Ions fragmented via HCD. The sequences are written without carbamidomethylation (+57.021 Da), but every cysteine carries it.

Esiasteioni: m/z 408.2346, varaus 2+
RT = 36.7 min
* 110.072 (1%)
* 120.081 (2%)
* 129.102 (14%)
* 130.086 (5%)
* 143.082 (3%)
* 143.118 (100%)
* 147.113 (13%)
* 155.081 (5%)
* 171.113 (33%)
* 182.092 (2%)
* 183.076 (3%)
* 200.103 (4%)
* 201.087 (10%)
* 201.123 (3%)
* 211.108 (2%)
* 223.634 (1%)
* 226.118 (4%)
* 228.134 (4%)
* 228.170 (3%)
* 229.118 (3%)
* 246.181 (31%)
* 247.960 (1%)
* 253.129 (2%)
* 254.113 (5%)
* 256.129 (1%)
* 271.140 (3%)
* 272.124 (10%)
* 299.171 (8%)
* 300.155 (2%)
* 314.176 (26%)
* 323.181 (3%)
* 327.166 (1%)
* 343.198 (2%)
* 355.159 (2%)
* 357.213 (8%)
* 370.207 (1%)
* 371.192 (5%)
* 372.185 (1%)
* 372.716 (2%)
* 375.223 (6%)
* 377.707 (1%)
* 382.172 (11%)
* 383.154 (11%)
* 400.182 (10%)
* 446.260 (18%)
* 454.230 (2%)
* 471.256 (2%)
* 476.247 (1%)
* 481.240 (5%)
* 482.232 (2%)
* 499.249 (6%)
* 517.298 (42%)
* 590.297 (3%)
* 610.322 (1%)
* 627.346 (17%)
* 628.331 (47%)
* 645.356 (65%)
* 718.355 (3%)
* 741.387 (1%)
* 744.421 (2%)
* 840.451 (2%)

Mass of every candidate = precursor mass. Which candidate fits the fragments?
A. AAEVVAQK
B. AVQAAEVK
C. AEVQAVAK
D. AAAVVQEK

Select B (AVQAAEVK).

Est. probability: 99%
Marked peaks: 129.102 [y1-18] | 130.086 [y1-17] | 143.082 [int AA] | 143.118 [a2] | 147.113 [y1] | 171.113 [b2] | 183.076 [int AE-18] | 200.103 [int QA] | 201.087 [int AE] | 201.123 [int EV-28] | 211.108 [int EV-18] | 223.634 [y4^2+] | 228.134 [int VQ] | 228.170 [y2-18] | 229.118 [int EV] | 246.181 [y2] | 254.113 [int AAE-18] | 271.140 [int QAA] | 272.124 [int AAE] | 299.171 [b3] | 300.155 [int AEV] | 314.176 [y6-18^2+] | 323.181 [y6^2+] | 357.213 [y3-18] | 370.207 [b4] | 371.192 [int AAEV] | 372.716 [y7^2+] | 375.223 [y3] | 400.182 [int QAAE] | 446.260 [y4] | 517.298 [y5] | 627.346 [y6-18] | 628.331 [y6-17] | 645.356 [y6] | 744.421 [y7]